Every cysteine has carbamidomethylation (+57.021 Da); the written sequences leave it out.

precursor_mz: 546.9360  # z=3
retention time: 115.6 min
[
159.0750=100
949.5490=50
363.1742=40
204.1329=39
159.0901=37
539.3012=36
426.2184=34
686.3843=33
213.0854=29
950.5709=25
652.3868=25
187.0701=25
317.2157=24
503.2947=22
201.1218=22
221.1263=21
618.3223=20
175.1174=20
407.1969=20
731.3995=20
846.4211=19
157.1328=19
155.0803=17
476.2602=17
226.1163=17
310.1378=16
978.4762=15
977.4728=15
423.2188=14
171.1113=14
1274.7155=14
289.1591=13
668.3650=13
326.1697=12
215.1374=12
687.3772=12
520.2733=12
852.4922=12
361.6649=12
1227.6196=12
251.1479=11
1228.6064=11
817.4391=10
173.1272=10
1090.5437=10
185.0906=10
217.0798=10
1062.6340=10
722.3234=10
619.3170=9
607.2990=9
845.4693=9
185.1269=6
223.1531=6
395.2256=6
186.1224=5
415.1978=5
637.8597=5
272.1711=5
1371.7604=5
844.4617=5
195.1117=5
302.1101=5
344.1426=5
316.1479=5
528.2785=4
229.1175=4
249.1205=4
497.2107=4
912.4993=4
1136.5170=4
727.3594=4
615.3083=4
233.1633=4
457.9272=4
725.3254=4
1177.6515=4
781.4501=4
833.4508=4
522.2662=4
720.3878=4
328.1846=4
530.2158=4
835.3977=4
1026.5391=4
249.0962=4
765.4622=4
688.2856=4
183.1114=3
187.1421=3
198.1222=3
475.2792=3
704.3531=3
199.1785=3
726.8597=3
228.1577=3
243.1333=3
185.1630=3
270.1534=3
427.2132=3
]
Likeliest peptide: DAPQHIMDIDWLGK
Estimated probability: 0.99
Competing matches: none found
Elemental formula: C73H111N19O22S
Precursor mass error: -0.6 ppm
Share of listed intensity explained: 38%
Backbone bonds with an ion: 10 of 13
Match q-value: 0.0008
Neutral mass: 1637.786 Da
Order not shown by the fragments: D1-A2, P3-Q4, G13-K14
Peak annotations: 204.1329 y2, 317.2157 y3, 503.2947 y4, 618.3223 y5, 731.3995 y6, 846.4211 y7, 977.4728 y8, 1090.5437 y9, 1227.6196 y10, 726.8597 y12 2+, 187.0701 b2, 1136.5170 b10, 186.1224 y2-H2O, 415.1978 y7-NH3 2+, 159.0750 a2, 344.1426 int(DID), 363.1742 int(PQH), 476.2602 int(PQHI), 497.2107 int(HIMD), 528.2785 int(IDWL), 607.2990 int(PQHIM), 722.3234 int(PQHIMD), 159.0901 immonium W, 727.3594 y12 2+ 13C, 978.4762 y8 13C
Further peaks fit a co-eluting peptide: IGPPPDLPSLLLHNR (3+, m/z 546.98): 171.1113 b2, 175.1174 y1, 289.1591 y2, 426.2184 y3, 539.3012 y4, 652.3868 y5, 765.4622 y6, 949.5490 y8, 1062.6340 y9, 1274.7155 y11, 1371.7604 y12

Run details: The sample was digested using trypsin. The instrument used was Q Exactive.